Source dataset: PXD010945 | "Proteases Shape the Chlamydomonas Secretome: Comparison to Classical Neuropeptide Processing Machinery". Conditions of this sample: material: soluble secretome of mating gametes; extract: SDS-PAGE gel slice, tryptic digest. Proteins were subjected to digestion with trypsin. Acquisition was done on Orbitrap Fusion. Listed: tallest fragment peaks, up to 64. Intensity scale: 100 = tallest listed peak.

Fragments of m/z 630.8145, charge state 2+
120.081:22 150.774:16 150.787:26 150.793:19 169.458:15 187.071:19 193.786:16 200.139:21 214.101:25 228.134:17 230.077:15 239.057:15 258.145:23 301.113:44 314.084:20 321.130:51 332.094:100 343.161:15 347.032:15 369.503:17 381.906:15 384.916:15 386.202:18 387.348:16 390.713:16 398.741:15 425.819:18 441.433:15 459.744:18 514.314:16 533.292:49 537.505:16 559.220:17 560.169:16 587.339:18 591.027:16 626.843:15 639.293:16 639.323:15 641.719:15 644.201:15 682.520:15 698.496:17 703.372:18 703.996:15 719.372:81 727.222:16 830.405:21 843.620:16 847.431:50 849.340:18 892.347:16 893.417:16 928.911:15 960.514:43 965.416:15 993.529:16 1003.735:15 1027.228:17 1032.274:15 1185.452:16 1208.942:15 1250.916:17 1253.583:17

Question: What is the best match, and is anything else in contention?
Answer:
  ADNLQWGSLEK, high

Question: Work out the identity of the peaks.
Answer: 719.372 y6 | 847.431 y7 | 533.292 y5 | 301.113 b3 | 960.514 y8 | 258.145 y2-H2O | 830.405 y7-NH3 | 187.071 b2 | 343.161 internal DNL

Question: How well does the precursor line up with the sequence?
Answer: From the calculated m/z, 630.8146, an error of -0.1 ppm follows.

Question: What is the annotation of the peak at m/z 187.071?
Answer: It is b2 at m/z 187.071: the first 2 residues (AD), charge 1+.